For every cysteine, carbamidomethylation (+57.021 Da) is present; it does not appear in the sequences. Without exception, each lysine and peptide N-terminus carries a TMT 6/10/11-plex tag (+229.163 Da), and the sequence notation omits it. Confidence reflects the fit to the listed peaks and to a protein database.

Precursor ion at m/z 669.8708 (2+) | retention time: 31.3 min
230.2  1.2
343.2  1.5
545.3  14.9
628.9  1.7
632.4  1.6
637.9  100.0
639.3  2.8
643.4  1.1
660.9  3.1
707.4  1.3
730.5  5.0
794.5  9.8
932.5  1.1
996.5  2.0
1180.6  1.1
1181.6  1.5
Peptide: LSDSPSM(ox)K - very likely
Modifications: oxidation on M7; Calculated monoisotopic mass: 1337.7266 Da; Mass error: +0.3 ppm; Intensity explained: 23%; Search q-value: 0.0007; From protein: Polymerase delta-interacting protein 3 (POLDIP3, Q9BY77); Residues: 365-372; Protein's organism: Homo sapiens
Matched peaks:
230.2  1.2 (none)
343.2  1.5 (b(1))
545.3  14.9 (b(3))
628.9  1.7 (none)
632.4  1.6 (b(4))
637.9  100.0 (none)
639.3  2.8 (none)
643.4  1.1 (none)
660.9  3.1 (parent-18^2+)
707.4  1.3 (y(4))
730.5  5.0 (none)
794.5  9.8 (y(5))
932.5  1.1 (none)
996.5  2.0 (y(7))
1180.6  1.1 (none)
1181.6  1.5 (none)

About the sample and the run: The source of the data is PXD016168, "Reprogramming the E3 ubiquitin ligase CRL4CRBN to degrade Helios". Source species: Homo sapiens. Sample conditions: run type: fraction series; strain: Jurkat; material: cells; health: T-cell acute lymphoblastic leukemia cell line; time: 4 hours; tmt channels: vehicle (DMSO) x3, ALV1 1 µM, ALV2 1 µM; fraction: 24. Digestion was done with trypsin. Mass spectrometer Orbitrap Fusion Lumos, fragmentation CID. The fragment scans are low resolution (about ±0.5 m/z).